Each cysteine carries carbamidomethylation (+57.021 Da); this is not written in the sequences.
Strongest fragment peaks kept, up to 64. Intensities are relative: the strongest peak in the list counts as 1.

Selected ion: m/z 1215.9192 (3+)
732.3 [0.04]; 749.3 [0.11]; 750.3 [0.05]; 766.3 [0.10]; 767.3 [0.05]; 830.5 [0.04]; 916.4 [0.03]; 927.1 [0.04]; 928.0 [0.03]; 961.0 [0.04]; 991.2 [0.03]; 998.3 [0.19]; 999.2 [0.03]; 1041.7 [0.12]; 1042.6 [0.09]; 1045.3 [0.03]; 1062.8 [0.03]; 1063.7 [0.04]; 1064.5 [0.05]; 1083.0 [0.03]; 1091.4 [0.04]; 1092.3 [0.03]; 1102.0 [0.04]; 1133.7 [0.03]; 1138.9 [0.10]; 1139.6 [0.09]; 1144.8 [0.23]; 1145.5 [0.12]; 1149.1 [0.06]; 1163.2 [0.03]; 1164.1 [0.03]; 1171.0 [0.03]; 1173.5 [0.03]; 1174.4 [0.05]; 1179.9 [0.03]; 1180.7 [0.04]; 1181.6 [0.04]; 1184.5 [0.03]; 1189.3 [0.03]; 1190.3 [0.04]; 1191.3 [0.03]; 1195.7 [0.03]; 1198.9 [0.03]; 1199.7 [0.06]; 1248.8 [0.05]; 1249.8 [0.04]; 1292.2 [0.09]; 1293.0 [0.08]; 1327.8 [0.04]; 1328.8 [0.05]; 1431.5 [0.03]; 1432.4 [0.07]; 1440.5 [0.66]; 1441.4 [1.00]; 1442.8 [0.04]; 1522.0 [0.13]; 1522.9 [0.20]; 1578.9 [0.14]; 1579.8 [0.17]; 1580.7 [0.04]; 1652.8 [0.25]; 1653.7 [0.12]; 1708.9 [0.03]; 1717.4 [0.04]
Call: NVQFNYPQASVTDVTQNNFHNYFGGSEIVVAGK isolated at M+1
Confidence: 55%
Other contenders: NVQFN(+0.98)YPQASVTDVTQNNFHNYFGGSEIVVAGK [20%]; N(+0.98)VQFNYPQASVTDVTQNNFHNYFGGSEIVVAGK [5%]
Observed mass: 3644.736 Da (M+1 peak)
Identified fragments (first sequence): 749.3 (b6-NH3); 750.3 (b6-NH3+i); 766.3 (b6); 767.3 (b6+i); 916.4 (y10); 927.1 (y17²⁺); 1041.7 (y19²⁺); 1063.7 (y11); 1139.6 (y21-H2O²⁺); 1144.8 (y31³⁺ or b20-NH3²⁺); 1327.8 (y25²⁺); 1440.5 (y27²⁺); 1522.0 (y28²⁺); 1578.9 (y29²⁺)

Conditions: The peptides result from digestion with trypsin. Fragmentation by CID. Fragment tolerance: 0.5 m/z.